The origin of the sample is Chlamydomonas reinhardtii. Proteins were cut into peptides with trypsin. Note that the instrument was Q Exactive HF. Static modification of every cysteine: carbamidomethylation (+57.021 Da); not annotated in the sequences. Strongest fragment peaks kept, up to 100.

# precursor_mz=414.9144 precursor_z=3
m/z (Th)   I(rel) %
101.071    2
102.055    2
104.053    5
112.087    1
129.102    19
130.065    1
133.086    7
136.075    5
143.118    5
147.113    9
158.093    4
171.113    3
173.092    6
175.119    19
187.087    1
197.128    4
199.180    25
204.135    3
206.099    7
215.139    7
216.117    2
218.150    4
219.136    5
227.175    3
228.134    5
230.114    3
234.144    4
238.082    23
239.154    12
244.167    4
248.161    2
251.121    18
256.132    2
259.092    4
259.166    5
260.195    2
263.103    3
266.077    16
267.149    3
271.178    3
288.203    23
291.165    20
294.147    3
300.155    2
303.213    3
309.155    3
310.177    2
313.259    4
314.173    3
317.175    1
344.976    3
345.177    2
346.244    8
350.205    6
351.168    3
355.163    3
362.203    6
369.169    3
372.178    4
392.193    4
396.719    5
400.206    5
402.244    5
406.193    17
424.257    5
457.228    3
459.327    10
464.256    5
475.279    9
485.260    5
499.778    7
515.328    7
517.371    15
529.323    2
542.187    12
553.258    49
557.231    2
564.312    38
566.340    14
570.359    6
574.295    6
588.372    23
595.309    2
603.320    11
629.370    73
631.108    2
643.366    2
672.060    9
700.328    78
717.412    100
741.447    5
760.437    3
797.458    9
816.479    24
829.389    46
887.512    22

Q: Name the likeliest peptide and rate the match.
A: LIEAVEELKAK
Assignment confidence: 99%
Other possibilities: none found

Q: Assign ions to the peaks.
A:
* 102.055 = Imm-E
* 129.102 = y1-H2O
* 147.113 = y1
* 199.180 = a2
* 218.150 = y2
* 227.175 = b2
* 300.155 = int EAV
* 346.244 = y3
* 350.205 = y6-H2O(2+)
* 372.178 = int EEL
* 459.327 = y4
* 499.778 = y9-H2O(2+)
* 570.359 = y5-H2O
* 588.372 = y5
* 717.412 = y6
* 816.479 = y7
* 887.512 = y8